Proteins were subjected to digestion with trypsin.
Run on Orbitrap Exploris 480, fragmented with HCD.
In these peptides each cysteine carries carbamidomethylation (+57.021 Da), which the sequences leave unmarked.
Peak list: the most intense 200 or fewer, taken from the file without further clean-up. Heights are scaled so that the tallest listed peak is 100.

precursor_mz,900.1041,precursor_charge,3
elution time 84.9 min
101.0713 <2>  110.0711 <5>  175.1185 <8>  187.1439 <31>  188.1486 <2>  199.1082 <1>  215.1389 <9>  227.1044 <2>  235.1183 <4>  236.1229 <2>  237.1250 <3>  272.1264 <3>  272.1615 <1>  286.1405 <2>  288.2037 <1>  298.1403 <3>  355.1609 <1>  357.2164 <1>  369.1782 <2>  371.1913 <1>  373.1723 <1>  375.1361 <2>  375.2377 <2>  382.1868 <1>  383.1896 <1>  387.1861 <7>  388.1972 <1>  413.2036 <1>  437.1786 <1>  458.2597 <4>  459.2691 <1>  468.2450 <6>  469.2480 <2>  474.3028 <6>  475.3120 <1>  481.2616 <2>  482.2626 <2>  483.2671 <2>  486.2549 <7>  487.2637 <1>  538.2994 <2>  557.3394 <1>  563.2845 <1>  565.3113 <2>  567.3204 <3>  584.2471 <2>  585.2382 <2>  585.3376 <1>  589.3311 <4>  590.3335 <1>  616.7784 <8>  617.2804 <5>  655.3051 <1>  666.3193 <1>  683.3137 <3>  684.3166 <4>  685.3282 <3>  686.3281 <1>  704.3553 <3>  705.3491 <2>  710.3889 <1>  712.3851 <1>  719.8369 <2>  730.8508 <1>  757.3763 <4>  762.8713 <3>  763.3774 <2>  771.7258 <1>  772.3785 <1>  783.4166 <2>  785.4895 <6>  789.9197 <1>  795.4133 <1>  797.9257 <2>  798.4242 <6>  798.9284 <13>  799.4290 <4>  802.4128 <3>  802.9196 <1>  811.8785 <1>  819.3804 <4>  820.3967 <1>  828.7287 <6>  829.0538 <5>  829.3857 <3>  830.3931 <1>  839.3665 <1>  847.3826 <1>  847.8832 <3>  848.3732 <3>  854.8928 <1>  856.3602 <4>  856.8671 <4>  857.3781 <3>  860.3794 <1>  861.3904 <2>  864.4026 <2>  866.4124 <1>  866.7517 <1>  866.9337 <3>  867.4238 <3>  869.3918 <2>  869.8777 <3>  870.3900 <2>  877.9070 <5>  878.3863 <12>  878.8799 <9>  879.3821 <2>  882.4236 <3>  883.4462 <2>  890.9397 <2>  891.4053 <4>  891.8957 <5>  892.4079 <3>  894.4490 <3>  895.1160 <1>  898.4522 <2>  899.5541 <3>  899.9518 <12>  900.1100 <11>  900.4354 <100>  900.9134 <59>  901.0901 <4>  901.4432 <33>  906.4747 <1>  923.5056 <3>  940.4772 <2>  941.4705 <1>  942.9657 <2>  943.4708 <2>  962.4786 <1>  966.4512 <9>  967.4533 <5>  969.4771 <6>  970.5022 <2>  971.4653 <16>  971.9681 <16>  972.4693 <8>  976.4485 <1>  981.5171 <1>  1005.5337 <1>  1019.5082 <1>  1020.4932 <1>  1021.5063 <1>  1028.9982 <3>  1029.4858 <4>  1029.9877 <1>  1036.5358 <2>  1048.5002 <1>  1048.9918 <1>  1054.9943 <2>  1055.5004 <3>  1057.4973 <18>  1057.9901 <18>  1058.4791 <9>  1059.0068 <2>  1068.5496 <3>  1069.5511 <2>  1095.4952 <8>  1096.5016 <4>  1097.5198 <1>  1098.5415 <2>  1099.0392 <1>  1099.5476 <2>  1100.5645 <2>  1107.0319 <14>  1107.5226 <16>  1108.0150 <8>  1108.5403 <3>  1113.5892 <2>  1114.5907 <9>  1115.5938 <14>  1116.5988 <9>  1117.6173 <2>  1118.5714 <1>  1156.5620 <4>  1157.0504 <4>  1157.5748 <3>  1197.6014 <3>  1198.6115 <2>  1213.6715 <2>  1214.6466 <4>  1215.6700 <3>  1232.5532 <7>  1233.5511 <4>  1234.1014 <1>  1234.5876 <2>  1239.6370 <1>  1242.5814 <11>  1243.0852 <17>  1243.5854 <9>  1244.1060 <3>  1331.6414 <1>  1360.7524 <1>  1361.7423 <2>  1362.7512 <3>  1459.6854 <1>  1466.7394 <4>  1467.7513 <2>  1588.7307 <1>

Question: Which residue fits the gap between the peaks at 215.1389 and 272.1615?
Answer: It works out to 57.0226, which fits glycine (G) (residue mass 57.0215).

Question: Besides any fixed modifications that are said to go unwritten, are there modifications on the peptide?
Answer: No reportable modification.

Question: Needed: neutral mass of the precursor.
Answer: 2697.290 Da, found by subtracting 1.00728 from the m/z and multiplying the difference by 3.

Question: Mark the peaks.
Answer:
- a2+, 187.1439
- y19++, 1057.4973
- y19++ isotope, 1057.9901
- y23++ isotope, 1243.0852
- y17++, 971.4653
- y17++ isotope, 971.9681
- y20++, 1107.0319
- y23++, 1242.5814
- b2+, 215.1389
- y8+, 966.4512
- y23++ 2nd isotope, 1243.5854
- y10++, 616.7784
- y9+, 1095.4952
- y17++ 2nd isotope, 972.4693
- y1+, 175.1185
- b4+, 387.1861
- y10+, 1232.5532
- b5+, 486.2549
- y4+, 474.3028
- y23+++, 828.7287
- b5-H2O+, 468.2450
- y10++ isotope, 617.2804
- immonium H, 110.0711
- y8+ isotope, 967.4533
- y10+ isotope, 1233.5511
- b15+, 1466.7394
- y21++, 1156.5620
- y9+ isotope, 1096.5016
- y7+, 819.3804
- b8+, 757.3763
- y5+, 589.3311
- a5+, 458.2597
- y6+, 704.3553
- b17++, 866.9337
- b6-H2O+, 567.3204
- y15++, 894.4490
- y18++, 1028.9982
- b16++, 802.4128
- int(GDV), 272.1264
- a2+ isotope, 188.1486
- y16++ isotope, 943.4708
- y16++, 942.9657
- b4-H2O+, 369.1782
- immonium Q, 101.0713
- b15+ isotope, 1467.7513
- int(IGD), 286.1405
- b18++, 940.4772
- b5-H2O+ isotope, 469.2480
- y2+, 288.2037
- y11+, 1331.6414
- y13+, 1588.7307
- y17-H2O++, 962.4786
- y19-H2O++, 1048.5002
- y12+, 1459.6854
- b13+, 1239.6370
- int(GDVV), 371.1913
- y5+ isotope, 590.3335
- b3+, 272.1615
- b16++ isotope, 802.9196
- y11++, 666.3193

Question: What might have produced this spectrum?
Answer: TIGDVVGDGPKAEQVHEFDDDSVLR
Probability correct: 99%